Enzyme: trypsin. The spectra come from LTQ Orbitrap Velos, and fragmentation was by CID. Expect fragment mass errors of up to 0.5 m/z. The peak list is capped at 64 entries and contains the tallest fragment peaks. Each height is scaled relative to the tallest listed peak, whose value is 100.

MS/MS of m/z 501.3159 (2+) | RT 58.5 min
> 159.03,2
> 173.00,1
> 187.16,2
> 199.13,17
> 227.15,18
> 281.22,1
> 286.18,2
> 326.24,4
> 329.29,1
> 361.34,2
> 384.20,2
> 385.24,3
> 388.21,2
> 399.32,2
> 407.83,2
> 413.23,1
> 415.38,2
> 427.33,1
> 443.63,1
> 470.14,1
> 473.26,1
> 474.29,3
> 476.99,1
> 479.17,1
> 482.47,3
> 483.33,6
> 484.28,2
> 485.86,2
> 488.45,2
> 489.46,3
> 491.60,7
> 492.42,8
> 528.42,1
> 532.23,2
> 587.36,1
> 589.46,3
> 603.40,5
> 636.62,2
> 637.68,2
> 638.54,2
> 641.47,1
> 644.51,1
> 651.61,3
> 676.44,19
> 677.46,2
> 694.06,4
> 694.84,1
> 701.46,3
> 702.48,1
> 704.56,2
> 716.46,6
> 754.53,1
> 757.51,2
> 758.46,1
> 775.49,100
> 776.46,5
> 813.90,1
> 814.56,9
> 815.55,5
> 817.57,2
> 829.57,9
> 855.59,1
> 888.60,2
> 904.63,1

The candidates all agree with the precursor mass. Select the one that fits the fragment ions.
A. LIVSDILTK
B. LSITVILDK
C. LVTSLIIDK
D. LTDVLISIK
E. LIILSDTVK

LIVSDILTK (A). Looking at matched b and y ions, we get 14 for A, 5 for B, 3 for C, 2 for D and 5 for E.

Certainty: 99%
Annotation:
a2: 199.13
b2: 227.15
b3: 326.24
y3: 361.34
a4: 385.24
y7++: 388.21
y4: 474.29
prec-H2O++: 492.42
y5: 589.46
y6: 676.44
y6 isotope: 677.46
y7: 775.49
y7 isotope: 776.46